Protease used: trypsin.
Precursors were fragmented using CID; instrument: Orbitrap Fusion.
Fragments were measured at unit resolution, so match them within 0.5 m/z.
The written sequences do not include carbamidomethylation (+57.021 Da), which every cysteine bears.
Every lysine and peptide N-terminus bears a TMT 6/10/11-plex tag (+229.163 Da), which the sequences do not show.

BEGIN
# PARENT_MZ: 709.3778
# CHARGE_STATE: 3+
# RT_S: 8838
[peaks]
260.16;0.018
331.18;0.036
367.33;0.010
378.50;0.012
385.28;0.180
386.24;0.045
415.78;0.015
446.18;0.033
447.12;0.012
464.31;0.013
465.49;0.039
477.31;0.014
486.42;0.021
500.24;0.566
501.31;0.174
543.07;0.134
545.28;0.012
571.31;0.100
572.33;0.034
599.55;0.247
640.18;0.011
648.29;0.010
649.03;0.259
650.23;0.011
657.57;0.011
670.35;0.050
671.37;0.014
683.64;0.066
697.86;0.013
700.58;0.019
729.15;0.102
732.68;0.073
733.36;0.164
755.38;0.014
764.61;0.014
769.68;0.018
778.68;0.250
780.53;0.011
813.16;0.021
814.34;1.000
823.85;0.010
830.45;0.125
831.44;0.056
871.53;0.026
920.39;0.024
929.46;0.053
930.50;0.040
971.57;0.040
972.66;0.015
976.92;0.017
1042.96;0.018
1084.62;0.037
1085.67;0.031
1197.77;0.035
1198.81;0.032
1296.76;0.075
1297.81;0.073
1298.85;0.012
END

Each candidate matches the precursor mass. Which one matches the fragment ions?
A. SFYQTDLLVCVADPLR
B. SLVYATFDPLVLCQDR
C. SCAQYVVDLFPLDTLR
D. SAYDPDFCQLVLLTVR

Answer: A
A count of matched b and y ions gives 15 for A, 0 for B, 2 for C and 2 for D.

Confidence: almost certain
Assignments:
385.28	y3+
386.24	y3+ 13C
464.31	b2+
465.49	y8++
500.24	y4+
501.31	y4+ 13C
543.07	b7++
571.31	y5+
572.33	y5+ 13C
599.55	b8++
649.03	b9++
670.35	y6+
671.37	y6+ 13C
729.15	b10++
778.68	b11++
814.34	b12++
830.45	y7+
831.44	y7+ 13C
871.53	b13++
929.46	y8+
930.50	y8+ 13C
971.57	b6+
972.66	b6+ 13C
1084.62	b7+
1085.67	b7+ 13C
1197.77	b8+
1198.81	b8+ 13C
1296.76	b9+
1297.81	b9+ 13C